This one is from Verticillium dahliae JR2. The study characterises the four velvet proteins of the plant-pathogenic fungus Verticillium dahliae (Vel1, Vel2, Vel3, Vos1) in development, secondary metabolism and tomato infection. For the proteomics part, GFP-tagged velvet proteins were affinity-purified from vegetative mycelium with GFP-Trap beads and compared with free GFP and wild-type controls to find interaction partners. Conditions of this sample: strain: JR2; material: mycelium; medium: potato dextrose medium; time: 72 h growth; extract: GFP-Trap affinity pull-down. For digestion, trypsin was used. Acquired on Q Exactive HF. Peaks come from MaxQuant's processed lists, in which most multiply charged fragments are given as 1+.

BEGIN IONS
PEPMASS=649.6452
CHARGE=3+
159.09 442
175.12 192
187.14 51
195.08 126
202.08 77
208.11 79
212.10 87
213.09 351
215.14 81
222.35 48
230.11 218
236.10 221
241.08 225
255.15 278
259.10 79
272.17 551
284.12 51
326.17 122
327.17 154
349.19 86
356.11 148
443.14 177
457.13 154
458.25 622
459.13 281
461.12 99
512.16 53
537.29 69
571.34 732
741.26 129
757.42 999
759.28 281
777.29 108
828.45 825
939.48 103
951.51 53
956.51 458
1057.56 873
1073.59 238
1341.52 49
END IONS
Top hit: EEDSSQTITQAWLWPR, probability 99%
Calculated mass: 1945.9170 Da
Precursor mass error: -1.7 ppm
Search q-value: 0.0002
Neutral mass: 1945.914 Da
Ion assignments: y5+ = 757.42; y8+ = 1057.56; y6+ = 828.45; y4+ = 571.34; y3+ = 458.25; y2+ = 272.17; y7+ = 956.51; imm. W = 159.09; b7-H2O+ = 759.28; y2-NH3+ = 255.15; b2-H2O+ = 241.08; y1+ = 175.12; b4-H2O+ = 443.14; b3-H2O+ = 356.11; b7+ = 777.29; y7-NH3+ = 939.48; internal TI = 215.14; internal TI-CO = 187.14